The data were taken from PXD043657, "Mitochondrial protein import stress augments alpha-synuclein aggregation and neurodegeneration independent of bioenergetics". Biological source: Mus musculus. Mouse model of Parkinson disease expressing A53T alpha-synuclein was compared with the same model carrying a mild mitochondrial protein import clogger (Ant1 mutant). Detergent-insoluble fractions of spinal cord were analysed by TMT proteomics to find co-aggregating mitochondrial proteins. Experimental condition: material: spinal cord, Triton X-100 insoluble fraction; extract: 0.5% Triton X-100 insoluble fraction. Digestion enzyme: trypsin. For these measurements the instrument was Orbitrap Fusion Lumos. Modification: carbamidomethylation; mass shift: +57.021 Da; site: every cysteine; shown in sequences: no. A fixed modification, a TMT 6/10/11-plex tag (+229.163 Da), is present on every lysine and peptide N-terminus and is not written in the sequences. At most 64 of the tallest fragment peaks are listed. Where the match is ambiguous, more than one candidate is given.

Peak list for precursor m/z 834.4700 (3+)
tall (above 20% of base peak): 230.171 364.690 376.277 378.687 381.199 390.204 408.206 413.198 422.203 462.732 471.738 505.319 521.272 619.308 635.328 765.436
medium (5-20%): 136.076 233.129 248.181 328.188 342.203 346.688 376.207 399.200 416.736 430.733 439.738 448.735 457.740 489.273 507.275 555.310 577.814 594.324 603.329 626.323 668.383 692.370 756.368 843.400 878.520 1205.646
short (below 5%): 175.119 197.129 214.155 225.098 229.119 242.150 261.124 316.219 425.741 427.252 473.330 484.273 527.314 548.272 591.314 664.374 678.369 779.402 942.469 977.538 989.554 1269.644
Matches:
1) NM[Oxidation]GAHSVVLDLLQIPYEK	confident
Mods: oxidation on M2; Error: +4.7 ppm; Matched intensity: 75%; Source protein: Inositol 1,4,5-trisphosphate-gated calcium channel ITPR2 (Itpr2, Q9Z329); Residues: 1209-1226; Protein's organism: Mus musculus
Matched peaks: {"y4": 765.436, "b6++": 422.203, "b10++": 635.328, "b6-H2O++": 413.198, "b7-H2O++": 462.732, "b5++": 378.687, "tag ion": 230.171, "b7++": 471.738, "b8++": 521.272, "y1": 376.277, "y2": 505.319, "b4": 619.308, "y3": 668.383, "b4-CH4SO": 555.310, "y5": 878.520, "b5": 756.368, "b5-CH4SO": 692.370, "int PY-CO": 233.129, "b9++": 577.814, "b10-CH4SO": 1205.646, "b6": 843.400, "int VLD": 328.188, "immonium Y": 136.076, "int LDL": 342.203, "b10-H2O++": 626.323, "a4": 591.314, "b6-CH4SO": 779.402, "int LQ-CO": 214.155, "b3": 548.272, "b10": 1269.644, "int PY": 261.124, "int LQ": 242.150, "b3-CH4SO": 484.273, "a1": 316.219, "int LD": 229.119, "int HS": 225.098, "b2-CH4SO": 427.252, "y6-NH3": 989.554, "b8-CH4SO": 977.538, "b7": 942.469}